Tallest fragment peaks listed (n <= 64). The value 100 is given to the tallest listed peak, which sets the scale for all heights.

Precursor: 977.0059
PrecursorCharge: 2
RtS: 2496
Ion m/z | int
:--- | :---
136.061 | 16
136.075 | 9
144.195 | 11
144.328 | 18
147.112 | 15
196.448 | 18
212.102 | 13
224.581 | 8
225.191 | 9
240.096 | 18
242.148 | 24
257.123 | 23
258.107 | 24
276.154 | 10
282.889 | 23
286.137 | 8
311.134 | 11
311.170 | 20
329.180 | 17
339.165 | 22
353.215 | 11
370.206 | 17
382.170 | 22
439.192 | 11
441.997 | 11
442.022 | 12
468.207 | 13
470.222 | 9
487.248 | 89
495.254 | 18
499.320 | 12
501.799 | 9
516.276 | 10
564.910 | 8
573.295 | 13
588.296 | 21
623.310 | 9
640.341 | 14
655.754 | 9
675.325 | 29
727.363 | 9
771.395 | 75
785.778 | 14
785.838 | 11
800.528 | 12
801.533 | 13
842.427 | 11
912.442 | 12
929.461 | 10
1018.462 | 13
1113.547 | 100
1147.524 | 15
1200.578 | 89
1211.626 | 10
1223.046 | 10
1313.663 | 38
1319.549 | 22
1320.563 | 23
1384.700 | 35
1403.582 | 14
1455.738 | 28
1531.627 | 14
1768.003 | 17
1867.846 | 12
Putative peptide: LQQQAALSPSSAPTGPNASK
Match probability: 99%
Mods: none; Mass error: +0.5 ppm; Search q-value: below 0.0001; Order taken from the database: L1-Q2, P9-S10, P13-T14, P16-S19
Fragment ions: y1 (147.112) | y5 (516.276) | y6 (573.295) | y8 (771.395) | y9 (842.427) | y10 (929.461) | y12 (1113.547) | y13 (1200.578) | y14 (1313.663) | y15 (1384.700) | y16 (1455.738) | b2 (242.148) | b3 (370.206) | b6 (640.341) | y10-NH3 (912.442) | b6-NH3 (623.310)

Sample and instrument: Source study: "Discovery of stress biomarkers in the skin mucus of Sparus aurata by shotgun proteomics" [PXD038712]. The sample originates from Sparus aurata. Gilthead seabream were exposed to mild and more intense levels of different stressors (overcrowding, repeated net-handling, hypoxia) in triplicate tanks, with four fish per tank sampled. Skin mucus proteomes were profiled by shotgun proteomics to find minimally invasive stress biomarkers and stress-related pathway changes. Experimental condition: material: skin mucus; treatment: hypoxia. The protease here was trypsin. Measured on Q Exactive.